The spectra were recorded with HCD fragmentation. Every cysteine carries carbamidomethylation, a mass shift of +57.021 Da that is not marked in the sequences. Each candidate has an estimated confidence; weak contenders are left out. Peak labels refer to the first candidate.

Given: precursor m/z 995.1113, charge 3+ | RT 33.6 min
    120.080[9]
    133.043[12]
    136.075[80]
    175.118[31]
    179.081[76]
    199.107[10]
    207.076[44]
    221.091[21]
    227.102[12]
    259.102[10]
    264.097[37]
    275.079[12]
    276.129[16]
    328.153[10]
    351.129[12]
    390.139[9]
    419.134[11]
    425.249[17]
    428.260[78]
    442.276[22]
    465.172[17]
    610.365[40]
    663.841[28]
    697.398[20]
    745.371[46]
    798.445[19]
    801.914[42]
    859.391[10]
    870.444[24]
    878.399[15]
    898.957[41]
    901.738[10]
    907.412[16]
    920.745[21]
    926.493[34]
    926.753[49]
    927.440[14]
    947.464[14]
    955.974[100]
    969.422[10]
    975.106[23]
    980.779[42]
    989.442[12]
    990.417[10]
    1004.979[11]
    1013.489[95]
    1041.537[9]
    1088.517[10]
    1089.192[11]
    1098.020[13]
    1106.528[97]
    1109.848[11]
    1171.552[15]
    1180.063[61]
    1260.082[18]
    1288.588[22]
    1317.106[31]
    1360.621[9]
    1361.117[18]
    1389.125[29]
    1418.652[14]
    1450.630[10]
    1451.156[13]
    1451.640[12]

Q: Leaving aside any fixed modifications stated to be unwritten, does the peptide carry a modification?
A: Yes, the peptide has carbamylation on the N-terminus.

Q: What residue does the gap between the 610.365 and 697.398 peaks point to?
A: Gap of 87.033 observed, consistent with residue mass 87.032 for serine (S).

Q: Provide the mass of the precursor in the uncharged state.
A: (m/z − 1.00728) × 3 = 2982.312 Da.

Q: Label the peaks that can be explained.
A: y1 +R (175.118); y4 +PGL (442.276); y6 +PA (610.365); y7 +S (697.398); y8 +T (798.445); y10 +DQ (1041.537); y12++ +RE (663.841); y13++ +Y (745.371); y14++ +L (801.914); y15++ +H (870.444); y16++ +G (898.957); y17++ +N (955.974); y18++ +D (1013.489); y19++ +W (1106.528); y20++ +F (1180.063); y21++ +C (1260.082); y22++ +G (1288.588); y23++ +G (1317.106); y23+++ (878.399); y24++ +S (1360.621); y24+++ (907.412); y25++ +G (1389.125); b1 +(+43.01)-Y (207.076); b2 +G (264.097); b3 +S (351.129); b5 +GG (465.172); y4-NH3 (425.249); y17-NH3++ (947.464); y18-NH3++ (1004.979); y19-NH3++ (1098.020); y20-NH3++ (1171.552); b4-H2O (390.139); a1 (179.081); precursor-NH3+++ (989.442); internal-GSGG (259.102); internal-GGC (275.079); imm(F) (120.080); imm(C(cam)) (133.043); imm(Y) (136.075); y24++ isotope (1361.117)

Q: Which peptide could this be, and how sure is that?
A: (+43.01)-YGSGGCFWDNGHLYREDQTSPAPGLR - 0.99